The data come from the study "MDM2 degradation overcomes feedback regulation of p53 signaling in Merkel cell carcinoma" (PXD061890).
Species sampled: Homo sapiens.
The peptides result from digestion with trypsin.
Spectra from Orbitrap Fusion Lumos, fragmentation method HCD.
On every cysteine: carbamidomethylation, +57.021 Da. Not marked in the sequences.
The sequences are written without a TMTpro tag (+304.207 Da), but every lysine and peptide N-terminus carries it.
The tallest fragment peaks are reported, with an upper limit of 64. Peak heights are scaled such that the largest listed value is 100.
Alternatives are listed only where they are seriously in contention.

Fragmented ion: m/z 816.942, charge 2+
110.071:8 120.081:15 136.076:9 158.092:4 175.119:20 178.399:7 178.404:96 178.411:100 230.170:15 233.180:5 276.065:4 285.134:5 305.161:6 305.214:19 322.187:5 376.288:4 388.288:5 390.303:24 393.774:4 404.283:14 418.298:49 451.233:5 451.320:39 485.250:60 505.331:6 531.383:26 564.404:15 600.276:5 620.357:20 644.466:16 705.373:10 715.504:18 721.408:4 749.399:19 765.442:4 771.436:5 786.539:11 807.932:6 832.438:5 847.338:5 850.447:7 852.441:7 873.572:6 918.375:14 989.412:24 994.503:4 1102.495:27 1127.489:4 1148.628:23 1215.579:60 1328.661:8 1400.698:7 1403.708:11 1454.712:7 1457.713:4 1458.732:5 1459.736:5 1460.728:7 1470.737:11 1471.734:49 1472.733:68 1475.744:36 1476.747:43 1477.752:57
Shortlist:
  ILLAASCDYFR [99%]
Formula: C68[13C]7H118N16[15N]2O20S | Share of listed intensity explained: 38% | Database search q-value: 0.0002 | Source protein: Kelch-like protein 22 (KLHL22, Q53GT1) | Location: 66-76 | Organism: Homo sapiens | Observed mass: 1631.869 Da
Explained peaks: 120.081 (imm(F)), 136.076 (imm(Y)), 158.092 (y1-NH3), 175.119 (y1), 305.161 (y2-NH3), 305.214 (whole tag), 322.187 (y2), 390.303 (a1), 418.298 (b1), 485.250 (y3), 531.383 (b2), 600.276 (y4), 644.466 (b3), 715.504 (b4), 786.539 (b5), 807.932 (prec-H2O++), 847.338 (y6), 873.572 (b6), 918.375 (y7), 989.412 (y8), 1102.495 (y9), 1148.628 (b8), 1215.579 (y10)